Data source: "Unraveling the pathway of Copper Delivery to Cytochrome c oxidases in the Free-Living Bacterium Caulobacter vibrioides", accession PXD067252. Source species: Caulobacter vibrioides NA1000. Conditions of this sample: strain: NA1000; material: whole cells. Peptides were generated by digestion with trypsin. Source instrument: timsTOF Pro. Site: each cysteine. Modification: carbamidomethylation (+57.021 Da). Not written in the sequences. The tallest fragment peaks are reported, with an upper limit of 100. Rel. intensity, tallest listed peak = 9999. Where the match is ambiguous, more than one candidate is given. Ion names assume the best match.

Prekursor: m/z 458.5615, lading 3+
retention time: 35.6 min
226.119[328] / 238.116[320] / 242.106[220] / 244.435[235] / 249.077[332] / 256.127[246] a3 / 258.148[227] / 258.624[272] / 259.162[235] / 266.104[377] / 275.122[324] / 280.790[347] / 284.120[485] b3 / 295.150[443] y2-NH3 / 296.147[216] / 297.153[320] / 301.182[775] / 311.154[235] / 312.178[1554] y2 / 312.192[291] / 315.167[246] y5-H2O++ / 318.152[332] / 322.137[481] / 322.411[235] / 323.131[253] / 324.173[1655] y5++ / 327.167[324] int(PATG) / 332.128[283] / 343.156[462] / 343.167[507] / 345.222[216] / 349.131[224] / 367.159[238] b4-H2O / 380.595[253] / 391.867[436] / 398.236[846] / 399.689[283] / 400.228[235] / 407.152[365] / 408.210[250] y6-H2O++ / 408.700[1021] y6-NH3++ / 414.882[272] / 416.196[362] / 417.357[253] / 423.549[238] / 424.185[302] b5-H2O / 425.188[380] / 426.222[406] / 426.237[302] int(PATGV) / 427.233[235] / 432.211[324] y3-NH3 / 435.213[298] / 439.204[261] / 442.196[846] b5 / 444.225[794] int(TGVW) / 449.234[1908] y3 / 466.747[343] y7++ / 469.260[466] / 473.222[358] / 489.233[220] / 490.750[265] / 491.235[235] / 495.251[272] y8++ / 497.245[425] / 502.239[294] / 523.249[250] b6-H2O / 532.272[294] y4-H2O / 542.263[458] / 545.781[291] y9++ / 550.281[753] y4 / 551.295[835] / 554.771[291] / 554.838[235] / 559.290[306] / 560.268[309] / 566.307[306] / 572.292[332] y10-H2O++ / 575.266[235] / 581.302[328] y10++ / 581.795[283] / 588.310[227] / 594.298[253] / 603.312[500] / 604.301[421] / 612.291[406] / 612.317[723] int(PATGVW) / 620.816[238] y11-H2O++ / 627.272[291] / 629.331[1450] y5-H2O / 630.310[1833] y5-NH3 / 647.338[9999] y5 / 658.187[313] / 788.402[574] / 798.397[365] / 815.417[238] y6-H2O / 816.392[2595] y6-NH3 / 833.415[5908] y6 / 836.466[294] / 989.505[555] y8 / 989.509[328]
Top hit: DPATGVWPTHHR
Estimated confidence: near certain
Modified residues: none
Chemical formula: C61H88N20O17
Explained intensity: 62%
Taxon: Caulobacter vibrioides
Residues whose order the peaks leave open: D1-P2, H11-R12